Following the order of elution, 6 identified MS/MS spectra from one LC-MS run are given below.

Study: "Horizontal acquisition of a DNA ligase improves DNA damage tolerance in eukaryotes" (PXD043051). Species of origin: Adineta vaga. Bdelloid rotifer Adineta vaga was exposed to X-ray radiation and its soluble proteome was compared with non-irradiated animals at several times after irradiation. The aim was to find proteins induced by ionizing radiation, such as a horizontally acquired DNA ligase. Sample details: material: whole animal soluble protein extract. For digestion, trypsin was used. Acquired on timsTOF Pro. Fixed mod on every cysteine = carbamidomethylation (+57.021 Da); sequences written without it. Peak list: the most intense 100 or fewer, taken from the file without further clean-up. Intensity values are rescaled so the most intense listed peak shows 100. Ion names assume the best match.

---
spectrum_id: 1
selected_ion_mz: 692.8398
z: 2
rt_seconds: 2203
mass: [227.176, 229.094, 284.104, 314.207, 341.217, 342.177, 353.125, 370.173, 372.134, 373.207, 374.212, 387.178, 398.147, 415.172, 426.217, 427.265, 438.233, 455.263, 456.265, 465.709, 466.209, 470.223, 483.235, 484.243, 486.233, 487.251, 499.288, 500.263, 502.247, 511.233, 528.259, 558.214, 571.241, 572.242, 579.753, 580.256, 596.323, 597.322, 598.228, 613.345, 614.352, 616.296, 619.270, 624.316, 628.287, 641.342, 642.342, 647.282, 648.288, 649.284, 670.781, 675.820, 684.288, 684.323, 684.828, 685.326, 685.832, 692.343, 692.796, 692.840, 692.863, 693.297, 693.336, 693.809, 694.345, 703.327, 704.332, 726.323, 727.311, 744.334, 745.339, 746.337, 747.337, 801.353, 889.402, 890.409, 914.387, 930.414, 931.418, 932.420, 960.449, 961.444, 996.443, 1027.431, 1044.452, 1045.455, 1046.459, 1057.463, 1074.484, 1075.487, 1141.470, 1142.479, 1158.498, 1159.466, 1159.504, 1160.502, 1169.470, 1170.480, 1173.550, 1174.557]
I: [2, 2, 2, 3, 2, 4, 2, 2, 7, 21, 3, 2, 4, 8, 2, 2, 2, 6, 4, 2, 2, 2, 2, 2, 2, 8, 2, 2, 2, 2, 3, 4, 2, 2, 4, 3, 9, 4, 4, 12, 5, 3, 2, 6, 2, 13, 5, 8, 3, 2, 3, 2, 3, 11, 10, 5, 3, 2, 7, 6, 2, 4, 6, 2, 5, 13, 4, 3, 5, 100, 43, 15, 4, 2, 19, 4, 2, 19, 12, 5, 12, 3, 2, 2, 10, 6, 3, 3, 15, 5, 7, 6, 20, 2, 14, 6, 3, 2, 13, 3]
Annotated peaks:
m/z 373.207: y3 +PEK
m/z 487.251: y4 +N
m/z 647.282: y5 +C
m/z 744.334: y6 +P
m/z 930.414: y7 +W
m/z 465.709: y7(2+)
m/z 1044.452: y8 +N
m/z 1158.498: y9 +N
m/z 579.753: y9(2+)
m/z 227.176: b2 +II
m/z 341.217: b3 +N
m/z 455.263: b4 +N
m/z 641.342: b5 +W
m/z 470.223: y4-NH3
m/z 726.323: y6-H2O
m/z 727.311: y6-NH3
m/z 1027.431: y8-NH3
m/z 1141.470: y9-NH3
m/z 571.241: y9-NH3(2+)
m/z 438.233: b4-NH3
m/z 624.316: b5-NH3
m/z 427.265: a4
m/z 613.345: a5
m/z 684.323: parent-NH3(2+)
m/z 692.840: parent(2+)
m/z 229.094: int. NN
m/z 342.177: int. INN
m/z 372.134: int. PCN
m/z 415.172: int. NNW
m/z 528.259: int. INNW
m/z 558.214: int. NWPC
m/z 598.228: int. PCNPE
m/z 374.212: y3 iso1
m/z 466.209: y7(2+) iso1
m/z 580.256: y9(2+) iso1
m/z 614.352: a5 iso1
m/z 642.342: b5 iso1
m/z 648.288: y5 iso1
m/z 684.828: parent-NH3(2+) iso1
m/z 685.326: parent-NH3(2+) iso2
m/z 685.832: parent-NH3(2+) iso3
m/z 693.336: parent(2+) iso1
m/z 745.339: y6 iso1
m/z 746.337: y6 iso2
m/z 747.337: y6 iso3
m/z 931.418: y7 iso1
m/z 932.420: y7 iso2
m/z 1045.455: y8 iso1
m/z 1046.459: y8 iso2
m/z 1142.479: y9-NH3 iso1
m/z 1159.504: y9 iso1
m/z 1160.502: y9 iso2
Peptide: IINNWPCNPEK - 99%

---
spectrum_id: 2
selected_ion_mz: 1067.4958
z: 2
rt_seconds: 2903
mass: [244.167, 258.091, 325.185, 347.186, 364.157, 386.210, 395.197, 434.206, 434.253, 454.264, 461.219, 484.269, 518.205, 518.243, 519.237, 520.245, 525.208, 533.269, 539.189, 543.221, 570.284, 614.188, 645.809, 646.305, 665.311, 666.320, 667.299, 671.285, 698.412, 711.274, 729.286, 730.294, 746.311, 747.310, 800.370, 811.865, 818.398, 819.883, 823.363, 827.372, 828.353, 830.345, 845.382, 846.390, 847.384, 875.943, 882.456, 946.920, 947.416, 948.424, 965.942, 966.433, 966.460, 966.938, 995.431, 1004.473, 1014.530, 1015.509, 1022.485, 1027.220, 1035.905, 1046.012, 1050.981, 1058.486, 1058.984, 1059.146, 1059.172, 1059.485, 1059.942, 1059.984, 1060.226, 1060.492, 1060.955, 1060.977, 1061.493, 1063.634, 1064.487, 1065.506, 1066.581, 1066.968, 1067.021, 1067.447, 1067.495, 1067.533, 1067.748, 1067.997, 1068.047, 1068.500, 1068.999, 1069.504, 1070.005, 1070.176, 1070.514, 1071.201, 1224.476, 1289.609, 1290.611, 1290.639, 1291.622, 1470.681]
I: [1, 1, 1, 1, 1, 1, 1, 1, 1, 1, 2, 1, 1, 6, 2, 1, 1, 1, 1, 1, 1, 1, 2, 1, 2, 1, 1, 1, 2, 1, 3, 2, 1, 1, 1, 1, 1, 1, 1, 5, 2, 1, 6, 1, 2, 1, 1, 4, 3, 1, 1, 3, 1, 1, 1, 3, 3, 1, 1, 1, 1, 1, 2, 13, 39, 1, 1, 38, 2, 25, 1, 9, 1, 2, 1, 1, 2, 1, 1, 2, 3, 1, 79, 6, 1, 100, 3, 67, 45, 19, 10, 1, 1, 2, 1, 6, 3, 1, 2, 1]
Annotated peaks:
m/z 461.219: y4
m/z 518.243: y5 +G
m/z 665.311: y6 +F
m/z 1064.487: y9 +VHY
m/z 1289.609: y11 +PQ
m/z 946.920: y17(2+)
m/z 746.311: b7
m/z 845.382: b8 +V
m/z 965.942: b17(2+)
m/z 543.221: b5-NH3
m/z 671.285: b6-H2O
m/z 729.286: b7-NH3
m/z 827.372: b8-H2O
m/z 828.353: b8-NH3
m/z 800.370: b14-NH3(2+)
m/z 1058.486: parent-H2O(2+)
m/z 1058.984: parent-NH3(2+)
m/z 1067.495: parent(2+)
m/z 258.091: int. PC
m/z 325.185: int. VPQ
m/z 666.320: y6 iso1
m/z 730.294: b7-NH3 iso1
m/z 747.310: b7 iso1
m/z 846.390: b8 iso1
m/z 947.416: y17(2+) iso1
m/z 1059.485: parent-NH3(2+) iso1
m/z 1059.984: parent-NH3(2+) iso2
m/z 1060.492: parent-NH3(2+) iso3
m/z 1067.997: parent(2+) iso1
m/z 1068.500: parent(2+) iso2
m/z 1068.999: parent(2+) iso3
m/z 1290.611: y11 iso1
m/z 1291.622: y11 iso2
Peptide: QLGTCEGVPQVHYFGPCGK - 99%

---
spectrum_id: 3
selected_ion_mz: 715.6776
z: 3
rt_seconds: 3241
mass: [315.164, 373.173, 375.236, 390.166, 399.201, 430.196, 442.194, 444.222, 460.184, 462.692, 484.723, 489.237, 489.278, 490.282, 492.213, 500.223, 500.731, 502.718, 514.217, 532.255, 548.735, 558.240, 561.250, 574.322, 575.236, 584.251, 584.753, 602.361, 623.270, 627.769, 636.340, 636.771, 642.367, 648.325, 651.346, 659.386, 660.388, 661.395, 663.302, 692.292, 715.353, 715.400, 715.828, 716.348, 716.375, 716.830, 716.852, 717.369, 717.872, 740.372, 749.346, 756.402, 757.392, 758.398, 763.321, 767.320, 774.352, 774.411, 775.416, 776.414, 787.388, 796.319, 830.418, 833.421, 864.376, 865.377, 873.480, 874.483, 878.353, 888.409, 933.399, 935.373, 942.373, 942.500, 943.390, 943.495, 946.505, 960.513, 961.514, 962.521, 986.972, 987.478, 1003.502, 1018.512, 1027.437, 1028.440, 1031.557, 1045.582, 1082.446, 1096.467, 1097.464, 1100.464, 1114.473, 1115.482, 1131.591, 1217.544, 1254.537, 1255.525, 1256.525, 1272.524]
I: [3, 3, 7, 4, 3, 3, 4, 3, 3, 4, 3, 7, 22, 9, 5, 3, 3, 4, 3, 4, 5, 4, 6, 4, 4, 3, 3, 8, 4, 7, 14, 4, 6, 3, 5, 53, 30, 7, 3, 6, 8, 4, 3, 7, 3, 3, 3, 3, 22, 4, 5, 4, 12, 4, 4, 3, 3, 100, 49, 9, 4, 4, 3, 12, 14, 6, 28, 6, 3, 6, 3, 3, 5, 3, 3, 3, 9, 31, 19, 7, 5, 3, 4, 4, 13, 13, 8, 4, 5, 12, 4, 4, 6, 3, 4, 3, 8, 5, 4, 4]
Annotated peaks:
m/z 375.236: y3 +SLR
m/z 489.278: y4 +N
m/z 602.361: y5 +L
m/z 659.386: y6 +G
m/z 774.411: y7 +D
m/z 873.480: y8 +V
m/z 960.513: y9 +S
m/z 1031.557: y10 +A
m/z 986.972: y18(2+)
m/z 492.213: b5
m/z 749.346: b7 +KE
m/z 864.376: b8 +D
m/z 1027.437: b9 +Y
m/z 514.217: b9(2+)
m/z 1114.473: b10 +S
m/z 1272.524: b12 +AS
m/z 636.771: b12(2+)
m/z 642.367: y6-NH3
m/z 756.402: y7-H2O
m/z 757.392: y7-NH3
m/z 942.500: y9-H2O
m/z 1096.467: b10-H2O
m/z 548.735: b10-H2O(2+)
m/z 584.251: b11-H2O(2+)
m/z 584.753: b11-NH3(2+)
m/z 1254.537: b12-H2O
m/z 1255.525: b12-NH3
m/z 627.769: b12-H2O(2+)
m/z 763.321: b15-H2O(2+)
m/z 315.164: int. LNS
m/z 373.173: int. DKE
m/z 430.196: int. GDKE
m/z 490.282: y4 iso1
m/z 660.388: y6 iso1
m/z 661.395: y6 iso2
m/z 758.398: y7-NH3 iso1
m/z 775.416: y7 iso1
m/z 776.414: y7 iso2
m/z 865.377: b8 iso1
m/z 874.483: y8 iso1
m/z 943.495: y9-H2O iso1
m/z 961.514: y9 iso1
m/z 962.521: y9 iso2
m/z 987.478: y18(2+) iso1
m/z 1028.440: b9 iso1
m/z 1097.464: b10-H2O iso1
m/z 1115.482: b10 iso1
m/z 1256.525: b12-NH3 iso1
Peptide: ATFGDKEDYSASVDGLNSLR - 99%

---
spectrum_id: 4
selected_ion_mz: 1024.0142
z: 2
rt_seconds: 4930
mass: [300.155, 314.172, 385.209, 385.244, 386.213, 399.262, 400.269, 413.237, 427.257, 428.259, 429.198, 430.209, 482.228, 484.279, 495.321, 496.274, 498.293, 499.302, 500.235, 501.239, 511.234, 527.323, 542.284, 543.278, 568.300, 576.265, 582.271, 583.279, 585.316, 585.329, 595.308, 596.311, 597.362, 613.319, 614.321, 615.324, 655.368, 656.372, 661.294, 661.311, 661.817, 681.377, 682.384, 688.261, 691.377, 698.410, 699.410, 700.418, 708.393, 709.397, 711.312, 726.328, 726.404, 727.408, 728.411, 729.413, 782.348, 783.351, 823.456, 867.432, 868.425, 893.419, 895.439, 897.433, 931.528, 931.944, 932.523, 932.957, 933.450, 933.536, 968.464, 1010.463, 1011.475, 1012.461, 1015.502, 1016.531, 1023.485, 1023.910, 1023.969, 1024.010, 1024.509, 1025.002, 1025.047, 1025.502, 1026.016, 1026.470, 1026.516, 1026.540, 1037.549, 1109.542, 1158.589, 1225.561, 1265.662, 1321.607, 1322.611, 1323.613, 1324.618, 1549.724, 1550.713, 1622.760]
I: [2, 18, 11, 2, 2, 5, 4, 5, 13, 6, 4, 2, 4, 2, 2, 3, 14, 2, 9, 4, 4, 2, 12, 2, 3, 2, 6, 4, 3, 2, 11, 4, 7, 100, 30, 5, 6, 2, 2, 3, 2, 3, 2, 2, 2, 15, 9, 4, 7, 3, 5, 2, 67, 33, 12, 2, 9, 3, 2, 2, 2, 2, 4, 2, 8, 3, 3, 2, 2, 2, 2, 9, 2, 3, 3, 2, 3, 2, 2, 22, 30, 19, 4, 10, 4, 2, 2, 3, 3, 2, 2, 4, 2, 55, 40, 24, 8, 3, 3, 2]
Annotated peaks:
m/z 511.234: y4
m/z 582.271: y5 +A
m/z 711.312: y6 +E
m/z 782.348: y7 +A
m/z 895.439: y8 +I
m/z 1010.463: y9 +D
m/z 1109.542: y10 +V
m/z 1321.607: y12 +PD
m/z 661.311: y12(2+)
m/z 726.404: b7
m/z 823.456: b8 +P
m/z 1037.549: b10 +DV
m/z 1265.662: b12 +DI
m/z 708.393: b7-H2O
m/z 698.410: a7
m/z 1015.502: parent-NH3(2+)
m/z 1024.010: parent(2+)
m/z 300.155: int. DIA
m/z 314.172: int. IAE
m/z 385.209: int. IAEA
m/z 429.198: int. DIAE
m/z 386.213: int. IAEA iso1
m/z 583.279: y5 iso1
m/z 661.817: y12(2+) iso1
m/z 699.410: a7 iso1
m/z 700.418: a7 iso2
m/z 709.397: b7-H2O iso1
m/z 727.408: b7 iso1
m/z 728.411: b7 iso2
m/z 729.413: b7 iso3
m/z 783.351: y7 iso1
m/z 1011.475: y9 iso1
m/z 1024.509: parent(2+) iso1
m/z 1025.002: parent(2+) iso2
m/z 1025.502: parent(2+) iso3
m/z 1322.611: y12 iso1
m/z 1323.613: y12 iso2
m/z 1324.618: y12 iso3
Peptide: IGDIIDVPDVDIAEAGCFK - 99%

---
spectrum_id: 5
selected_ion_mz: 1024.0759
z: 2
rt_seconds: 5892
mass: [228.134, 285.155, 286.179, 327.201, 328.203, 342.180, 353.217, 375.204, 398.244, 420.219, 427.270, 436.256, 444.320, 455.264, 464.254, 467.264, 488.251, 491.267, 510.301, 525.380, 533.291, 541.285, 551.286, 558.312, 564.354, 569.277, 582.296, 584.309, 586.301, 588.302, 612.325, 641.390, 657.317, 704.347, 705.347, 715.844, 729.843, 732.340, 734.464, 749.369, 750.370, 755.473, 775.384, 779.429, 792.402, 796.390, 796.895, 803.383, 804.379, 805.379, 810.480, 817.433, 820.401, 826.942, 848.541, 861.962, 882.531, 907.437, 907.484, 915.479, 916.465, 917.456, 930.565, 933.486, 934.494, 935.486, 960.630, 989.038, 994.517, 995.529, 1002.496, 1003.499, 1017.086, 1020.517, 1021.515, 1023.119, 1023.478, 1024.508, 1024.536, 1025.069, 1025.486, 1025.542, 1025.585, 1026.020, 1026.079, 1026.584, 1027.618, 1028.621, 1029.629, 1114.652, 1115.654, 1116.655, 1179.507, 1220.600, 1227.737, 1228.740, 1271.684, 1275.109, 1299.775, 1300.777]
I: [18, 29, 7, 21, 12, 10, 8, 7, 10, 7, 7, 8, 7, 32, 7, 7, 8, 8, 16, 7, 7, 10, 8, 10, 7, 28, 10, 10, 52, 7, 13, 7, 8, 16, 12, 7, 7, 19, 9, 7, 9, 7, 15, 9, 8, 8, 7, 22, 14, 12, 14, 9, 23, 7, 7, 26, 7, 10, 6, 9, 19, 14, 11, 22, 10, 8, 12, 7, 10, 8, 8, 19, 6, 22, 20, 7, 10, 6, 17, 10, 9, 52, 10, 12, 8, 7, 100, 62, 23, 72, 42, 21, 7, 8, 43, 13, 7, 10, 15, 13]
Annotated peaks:
m/z 444.320: y4
m/z 930.565: y8
m/z 1027.618: y9 +P
m/z 1114.652: y10 +S
m/z 1227.737: y11 +L
m/z 285.155: b3 +GNL
m/z 398.244: b4 +I
m/z 455.264: b5 +G
m/z 586.301: b6 +M
m/z 749.369: b7 +Y
m/z 820.401: b8 +A
m/z 933.486: b9 +L
m/z 1020.517: b10 +S
m/z 569.277: b6-NH3
m/z 732.340: b7-NH3
m/z 803.383: b8-NH3
m/z 915.479: b9-H2O
m/z 916.465: b9-NH3
m/z 1003.499: b10-NH3
m/z 427.270: a5
m/z 792.402: a8
m/z 584.309: int. PPLFE
m/z 934.494: b9 iso1
m/z 1021.515: b10 iso1
m/z 1028.621: y9 iso1
m/z 1029.629: y9 iso2
m/z 1115.654: y10 iso1
m/z 1116.655: y10 iso2
m/z 1228.740: y11 iso1
Peptide: GNLIGMYALSPPLFELLAK - 99%
Likely also present: NLVQPLNYLSQAFDVVTK [z=2] - b2 228.134, b3 327.201, y7 779.429, y8 907.484, y9 994.517

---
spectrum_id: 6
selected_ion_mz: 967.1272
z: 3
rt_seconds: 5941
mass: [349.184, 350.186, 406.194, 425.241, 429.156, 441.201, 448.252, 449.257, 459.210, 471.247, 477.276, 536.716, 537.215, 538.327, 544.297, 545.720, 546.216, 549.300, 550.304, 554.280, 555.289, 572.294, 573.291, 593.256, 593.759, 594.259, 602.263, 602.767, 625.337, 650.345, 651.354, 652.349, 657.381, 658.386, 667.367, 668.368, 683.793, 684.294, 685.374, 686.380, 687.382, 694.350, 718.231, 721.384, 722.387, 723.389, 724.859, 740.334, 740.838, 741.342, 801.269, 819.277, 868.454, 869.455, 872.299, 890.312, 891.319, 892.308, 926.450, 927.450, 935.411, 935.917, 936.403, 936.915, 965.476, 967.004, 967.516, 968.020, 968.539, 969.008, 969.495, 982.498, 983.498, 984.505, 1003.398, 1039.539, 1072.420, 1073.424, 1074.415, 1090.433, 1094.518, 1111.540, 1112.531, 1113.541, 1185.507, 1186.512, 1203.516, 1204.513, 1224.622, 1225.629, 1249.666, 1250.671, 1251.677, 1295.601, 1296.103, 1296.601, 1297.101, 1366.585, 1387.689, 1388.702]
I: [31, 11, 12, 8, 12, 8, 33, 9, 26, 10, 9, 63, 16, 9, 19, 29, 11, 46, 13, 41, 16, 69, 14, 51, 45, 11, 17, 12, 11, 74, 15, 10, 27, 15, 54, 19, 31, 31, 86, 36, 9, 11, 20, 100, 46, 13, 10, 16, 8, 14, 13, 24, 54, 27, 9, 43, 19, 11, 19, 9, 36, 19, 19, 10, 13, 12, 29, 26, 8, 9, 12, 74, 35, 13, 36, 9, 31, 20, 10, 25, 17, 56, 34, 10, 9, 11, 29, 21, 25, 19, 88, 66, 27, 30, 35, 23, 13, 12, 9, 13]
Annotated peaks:
m/z 349.184: y3 +SSR
m/z 448.252: y4 +V
m/z 549.300: y5 +T
m/z 650.345: y6 +T
m/z 721.384: y7 +A
m/z 868.454: y8 +F
m/z 982.498: y9 +N
m/z 1111.540: y10 +E
m/z 1224.622: y11 +L
m/z 1387.689: y12 +Y
m/z 694.350: y12(2+)
m/z 1295.601: y24(2+)
m/z 965.476: y9-NH3
m/z 1094.518: y10-NH3
m/z 429.156: int. PGGGC
m/z 350.186: y3 iso1
m/z 449.257: y4 iso1
m/z 550.304: y5 iso1
m/z 651.354: y6 iso1
m/z 722.387: y7 iso1
m/z 723.389: y7 iso2
m/z 869.455: y8 iso1
m/z 983.498: y9 iso1
m/z 984.505: y9 iso2
m/z 1225.629: y11 iso1
m/z 1296.103: y24(2+) iso1
m/z 1296.601: y24(2+) iso2
m/z 1297.101: y24(2+) iso3
m/z 1388.702: y12 iso1
Peptide: (pyro)-QVVPGGGCCETALSIYLENFATTVSSR - 99%